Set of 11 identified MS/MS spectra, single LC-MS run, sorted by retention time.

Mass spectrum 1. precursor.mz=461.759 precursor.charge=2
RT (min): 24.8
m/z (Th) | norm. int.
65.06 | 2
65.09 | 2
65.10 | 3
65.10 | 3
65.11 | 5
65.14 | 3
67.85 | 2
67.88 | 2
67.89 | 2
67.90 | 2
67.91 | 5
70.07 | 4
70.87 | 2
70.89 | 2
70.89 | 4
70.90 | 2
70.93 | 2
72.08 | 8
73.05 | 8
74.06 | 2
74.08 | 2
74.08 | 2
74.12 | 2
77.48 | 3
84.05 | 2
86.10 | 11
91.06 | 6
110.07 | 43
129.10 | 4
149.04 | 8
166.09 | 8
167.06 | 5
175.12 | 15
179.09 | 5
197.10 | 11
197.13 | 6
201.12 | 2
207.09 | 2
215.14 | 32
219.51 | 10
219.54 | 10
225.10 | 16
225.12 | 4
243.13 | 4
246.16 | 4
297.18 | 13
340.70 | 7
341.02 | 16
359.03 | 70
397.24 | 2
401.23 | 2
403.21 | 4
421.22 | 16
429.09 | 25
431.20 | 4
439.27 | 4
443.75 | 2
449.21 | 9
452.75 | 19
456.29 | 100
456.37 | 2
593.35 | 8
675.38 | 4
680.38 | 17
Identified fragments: 175.12 y(1), 246.16 y(2), 456.29 y(4), 593.35 y(5), 297.18 y(5)^2+, 680.38 y(6), 340.70 y(6)^2+, 397.24 y(7)^2+, 243.13 b(2), 439.27 y(4)-NH3, 225.12 b(2)-H2O, 449.21 b(4)-H2O, 215.14 a(2), 452.75 precursor-H2O^2+, 197.10 int SH-CO, 201.12 int LS, 207.09 int SH-H2O, 225.10 int SH, 70.07 imm. P, 84.05 imm. E-H2O, 86.10 imm. L/I, 110.07 imm. H
Putative peptide: ELSHPIAR, 99%

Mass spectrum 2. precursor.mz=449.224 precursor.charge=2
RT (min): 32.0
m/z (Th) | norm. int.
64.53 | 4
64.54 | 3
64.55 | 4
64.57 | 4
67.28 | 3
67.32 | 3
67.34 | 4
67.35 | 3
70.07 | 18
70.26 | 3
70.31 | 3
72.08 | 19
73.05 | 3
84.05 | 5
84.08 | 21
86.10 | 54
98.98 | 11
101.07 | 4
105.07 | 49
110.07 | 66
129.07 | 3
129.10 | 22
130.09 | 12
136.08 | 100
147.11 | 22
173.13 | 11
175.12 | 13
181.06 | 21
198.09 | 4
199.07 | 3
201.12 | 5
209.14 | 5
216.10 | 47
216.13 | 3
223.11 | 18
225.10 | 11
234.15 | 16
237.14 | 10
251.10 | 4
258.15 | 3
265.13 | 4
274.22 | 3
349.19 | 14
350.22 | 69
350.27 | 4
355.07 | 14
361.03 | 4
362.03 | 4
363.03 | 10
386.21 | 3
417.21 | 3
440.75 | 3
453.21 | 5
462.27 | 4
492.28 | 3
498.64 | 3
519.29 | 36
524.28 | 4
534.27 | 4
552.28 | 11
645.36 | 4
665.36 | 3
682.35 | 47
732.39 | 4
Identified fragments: 175.12 y(1), 349.19 y(3), 462.27 y(4), 519.29 y(5), 682.35 y(6), 216.10 b(2), 198.09 b(2)-H2O, 199.07 b(2)-NH3, 258.15 int GIS, 84.05 imm. Q-NH3, 86.10 imm. L/I, 101.07 imm. Q, 136.08 imm. Y
Putative peptide: SQYGISSR, 99%

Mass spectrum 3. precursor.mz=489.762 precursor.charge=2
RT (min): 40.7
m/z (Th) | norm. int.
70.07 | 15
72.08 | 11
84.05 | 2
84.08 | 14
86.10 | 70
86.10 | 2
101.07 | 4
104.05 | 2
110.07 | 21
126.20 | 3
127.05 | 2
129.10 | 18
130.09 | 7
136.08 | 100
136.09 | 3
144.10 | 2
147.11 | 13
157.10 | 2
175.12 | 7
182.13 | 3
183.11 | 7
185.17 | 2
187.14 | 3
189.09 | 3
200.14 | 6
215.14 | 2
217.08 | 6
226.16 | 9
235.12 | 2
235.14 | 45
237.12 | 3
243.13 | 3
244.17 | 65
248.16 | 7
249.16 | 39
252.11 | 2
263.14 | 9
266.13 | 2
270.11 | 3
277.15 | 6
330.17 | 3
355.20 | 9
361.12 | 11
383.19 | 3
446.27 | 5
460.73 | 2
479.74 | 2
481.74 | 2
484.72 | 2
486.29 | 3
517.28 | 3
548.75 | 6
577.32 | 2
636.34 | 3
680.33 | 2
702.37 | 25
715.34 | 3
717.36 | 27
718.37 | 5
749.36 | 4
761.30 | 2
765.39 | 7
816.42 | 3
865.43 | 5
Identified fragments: 147.11 y(1), 244.17 y(2), 486.29 y(4), 702.37 y(6), 865.43 y(7), 277.15 b(2), 129.10 y(1)-H2O, 130.09 y(1)-NH3, 226.16 y(2)-H2O, 355.20 y(3)-H2O, 249.16 a(2), 189.09 int SE-CO, 215.14 int EI-CO, 217.08 int SE, 243.13 int EI, 330.17 int SEI, 70.07 imm. P, 84.05 imm. E-H2O, 84.08 imm. K-NH3, 86.10 imm. L/I, 136.08 imm. Y
Putative peptide: LYSEIEPK, 99%

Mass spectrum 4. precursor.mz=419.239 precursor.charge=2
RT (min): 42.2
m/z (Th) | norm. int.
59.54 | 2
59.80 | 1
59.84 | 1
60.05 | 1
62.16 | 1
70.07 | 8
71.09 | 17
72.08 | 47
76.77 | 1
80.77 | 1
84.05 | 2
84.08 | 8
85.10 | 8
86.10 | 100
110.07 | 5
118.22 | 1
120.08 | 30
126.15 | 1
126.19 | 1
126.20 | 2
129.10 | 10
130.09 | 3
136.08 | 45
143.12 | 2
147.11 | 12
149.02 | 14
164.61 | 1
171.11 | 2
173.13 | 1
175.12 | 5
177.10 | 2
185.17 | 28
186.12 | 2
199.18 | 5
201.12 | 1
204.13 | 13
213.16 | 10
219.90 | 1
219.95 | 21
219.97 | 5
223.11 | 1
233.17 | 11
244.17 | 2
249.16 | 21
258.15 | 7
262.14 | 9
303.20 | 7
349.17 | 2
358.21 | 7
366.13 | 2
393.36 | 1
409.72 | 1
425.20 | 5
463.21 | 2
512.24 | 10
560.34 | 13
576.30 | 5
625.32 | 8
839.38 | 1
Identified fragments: 147.11 y(1), 262.14 y(2), 425.20 y(3), 512.24 y(4), 625.32 y(5), 213.16 b(2), 129.10 y(1)-H2O, 130.09 y(1)-NH3, 185.17 a(2), 173.13 int LS-CO, 201.12 int LS, 366.13 int SYD, 60.05 imm. S, 72.08 imm. V, 84.08 imm. K-NH3, 86.10 imm. L/I, 136.08 imm. Y
Putative peptide: VLLSYDK, 99%

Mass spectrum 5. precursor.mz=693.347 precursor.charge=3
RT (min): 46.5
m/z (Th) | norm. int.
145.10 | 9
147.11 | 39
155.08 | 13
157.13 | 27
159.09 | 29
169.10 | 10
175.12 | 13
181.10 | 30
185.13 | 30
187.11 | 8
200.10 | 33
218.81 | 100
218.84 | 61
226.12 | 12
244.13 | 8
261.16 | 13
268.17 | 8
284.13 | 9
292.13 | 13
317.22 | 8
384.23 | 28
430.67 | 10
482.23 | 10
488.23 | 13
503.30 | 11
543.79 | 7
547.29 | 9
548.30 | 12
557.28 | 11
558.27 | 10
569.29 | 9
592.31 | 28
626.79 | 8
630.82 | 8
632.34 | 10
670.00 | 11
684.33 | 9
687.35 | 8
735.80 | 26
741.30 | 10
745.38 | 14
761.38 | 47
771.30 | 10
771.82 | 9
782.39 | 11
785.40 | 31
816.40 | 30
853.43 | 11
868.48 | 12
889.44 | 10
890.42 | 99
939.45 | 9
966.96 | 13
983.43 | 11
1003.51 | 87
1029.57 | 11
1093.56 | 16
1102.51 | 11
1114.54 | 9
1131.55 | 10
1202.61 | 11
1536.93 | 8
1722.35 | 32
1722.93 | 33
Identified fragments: 147.11 y(1), 261.16 y(2), 868.48 y(7), 548.30 y(9)^2+, 853.43 y(14)^2+, 741.30 b(7), 983.43 b(9), 816.40 b(15)^2+, 244.13 y(2)-NH3, 557.28 y(4)-H2O, 558.27 y(4)-NH3, 155.08 b(2)-H2O, 284.13 b(3)-H2O, 145.10 a(2), 687.35 precursor-H2O^3+, 159.09 imm. W
Putative peptide: ATEAHC(cam)ALEARPPVQWNK, 90%

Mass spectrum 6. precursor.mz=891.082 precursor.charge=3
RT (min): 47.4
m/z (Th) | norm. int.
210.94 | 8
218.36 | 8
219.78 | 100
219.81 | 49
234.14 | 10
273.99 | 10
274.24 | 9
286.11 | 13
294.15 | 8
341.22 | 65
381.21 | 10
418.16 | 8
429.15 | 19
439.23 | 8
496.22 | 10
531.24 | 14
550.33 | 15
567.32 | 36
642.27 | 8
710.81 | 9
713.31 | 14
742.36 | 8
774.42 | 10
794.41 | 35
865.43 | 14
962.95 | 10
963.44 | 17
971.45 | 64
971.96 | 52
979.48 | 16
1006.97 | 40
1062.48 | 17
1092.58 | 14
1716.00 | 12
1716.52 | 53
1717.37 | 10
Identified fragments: 234.14 y(2), 381.21 y(3), 794.41 y(8), 865.43 y(9), 979.48 y(10), 1092.58 y(11), 971.45 y(19)^2+, 1006.97 y(20)^2+, 418.16 b(4), 531.24 b(5), 962.95 y(19)-NH3^2+, 1062.48 y(21)-NH3^2+, 286.11 b(3)-H2O, 642.27 b(6)-NH3, 713.31 b(7)-NH3
Putative peptide: SSENLQAPDNANNSHLNAPSSAAFSK, 90%

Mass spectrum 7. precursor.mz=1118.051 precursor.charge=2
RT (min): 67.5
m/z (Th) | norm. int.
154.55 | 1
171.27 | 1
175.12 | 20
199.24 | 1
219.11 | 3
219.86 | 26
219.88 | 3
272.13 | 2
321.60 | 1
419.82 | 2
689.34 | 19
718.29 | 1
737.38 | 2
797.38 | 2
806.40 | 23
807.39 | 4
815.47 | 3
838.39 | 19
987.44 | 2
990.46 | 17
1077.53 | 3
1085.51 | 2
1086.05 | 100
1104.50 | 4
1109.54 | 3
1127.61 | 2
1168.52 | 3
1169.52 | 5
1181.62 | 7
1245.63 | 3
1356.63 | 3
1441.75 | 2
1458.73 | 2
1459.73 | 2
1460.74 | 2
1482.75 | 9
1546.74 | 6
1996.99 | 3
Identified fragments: 175.12 y(1), 689.34 y(5), 990.46 y(8), 838.39 y(14)^2+, 219.11 b(2), 815.47 b(7), 1245.63 b(11), 1546.74 b(14), 806.40 y(14)-CH4SO^2+, 1482.75 b(14)-CH4SO, 1996.99 b(18)-CH4SO, 1086.05 precursor-CH4SO^2+, 1109.54 precursor-NH3^2+
Putative peptide: FALLDVRPAM(ox)DSVDNVWDR, 90%

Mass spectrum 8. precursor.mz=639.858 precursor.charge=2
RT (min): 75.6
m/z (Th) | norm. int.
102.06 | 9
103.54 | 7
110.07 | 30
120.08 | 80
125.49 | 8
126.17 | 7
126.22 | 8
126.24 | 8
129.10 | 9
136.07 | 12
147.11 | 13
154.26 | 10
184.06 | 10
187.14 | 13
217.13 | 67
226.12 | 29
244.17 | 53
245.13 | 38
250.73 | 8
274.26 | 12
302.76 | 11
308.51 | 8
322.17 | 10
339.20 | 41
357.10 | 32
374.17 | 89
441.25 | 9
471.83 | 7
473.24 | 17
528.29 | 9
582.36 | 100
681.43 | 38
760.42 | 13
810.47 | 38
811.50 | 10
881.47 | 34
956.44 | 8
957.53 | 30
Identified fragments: 147.11 y(1), 244.17 y(2), 582.36 y(5), 681.43 y(6), 810.47 y(7), 957.53 y(8), 322.17 b(3), 129.10 y(1)-H2O, 339.20 int PQL, 374.17 int PFE, 473.24 int PFEV, 102.06 imm. E, 120.08 imm. F
Putative peptide: (pyro)-QLPFEVPQLPK, 99%

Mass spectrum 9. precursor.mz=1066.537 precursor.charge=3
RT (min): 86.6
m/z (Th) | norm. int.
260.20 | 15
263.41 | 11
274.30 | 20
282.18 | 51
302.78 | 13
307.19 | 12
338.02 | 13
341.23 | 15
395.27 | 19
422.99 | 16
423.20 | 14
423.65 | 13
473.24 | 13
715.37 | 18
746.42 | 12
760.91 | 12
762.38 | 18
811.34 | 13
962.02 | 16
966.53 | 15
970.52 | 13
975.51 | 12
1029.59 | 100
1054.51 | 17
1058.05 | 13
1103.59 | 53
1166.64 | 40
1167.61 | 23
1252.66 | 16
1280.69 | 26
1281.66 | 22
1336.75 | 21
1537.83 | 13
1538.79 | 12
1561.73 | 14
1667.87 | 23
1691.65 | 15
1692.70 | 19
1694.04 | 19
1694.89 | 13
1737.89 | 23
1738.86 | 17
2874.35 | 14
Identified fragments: 473.24 y(3), 715.37 y(5), 975.51 y(7), 1561.73 y(12), 341.23 b(3), 1054.51 b(9), 1167.61 b(10), 1280.69 b(11), 762.38 b(13)^2+, 1737.89 b(15), 423.20 y(6)-NH3^2+
Putative peptide: ALRPSDWNNLLNELTNNQELFELYYK, 90%

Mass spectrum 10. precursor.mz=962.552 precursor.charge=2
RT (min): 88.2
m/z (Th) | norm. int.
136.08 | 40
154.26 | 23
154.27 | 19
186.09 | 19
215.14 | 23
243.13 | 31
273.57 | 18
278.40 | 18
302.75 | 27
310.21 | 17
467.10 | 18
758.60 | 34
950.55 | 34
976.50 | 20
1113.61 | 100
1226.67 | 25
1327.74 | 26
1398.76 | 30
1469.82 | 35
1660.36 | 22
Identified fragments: 950.55 y(8), 1113.61 y(9), 1327.74 y(11), 1398.76 y(12), 1469.82 y(13), 243.13 b(2), 215.14 a(2), 136.08 imm. Y
Putative peptide: ELLVAATIYPFAITVFR, 90%

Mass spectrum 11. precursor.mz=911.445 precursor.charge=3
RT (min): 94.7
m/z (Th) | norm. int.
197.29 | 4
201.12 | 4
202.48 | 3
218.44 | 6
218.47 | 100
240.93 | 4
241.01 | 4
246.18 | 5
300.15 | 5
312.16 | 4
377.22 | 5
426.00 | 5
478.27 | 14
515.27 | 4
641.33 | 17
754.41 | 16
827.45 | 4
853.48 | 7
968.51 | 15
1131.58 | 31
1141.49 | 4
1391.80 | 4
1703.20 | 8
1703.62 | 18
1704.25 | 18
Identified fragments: 246.18 y(2), 377.22 y(3), 478.27 y(4), 641.33 y(5), 754.41 y(6), 853.48 y(7), 968.51 y(8), 1131.58 y(9), 300.15 b(3), 1141.49 b(11)-H2O
Putative peptide: GELGADQC(cam)IQSLDTLYDVLYTMVK, 90%

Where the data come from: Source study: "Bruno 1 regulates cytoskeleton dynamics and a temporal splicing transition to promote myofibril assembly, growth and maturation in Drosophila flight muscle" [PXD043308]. Derived from Drosophila melanogaster. Sample conditions: material: flight muscle. Digestion of the proteins employed trypsin. Acquired on Q Exactive HF with HCD.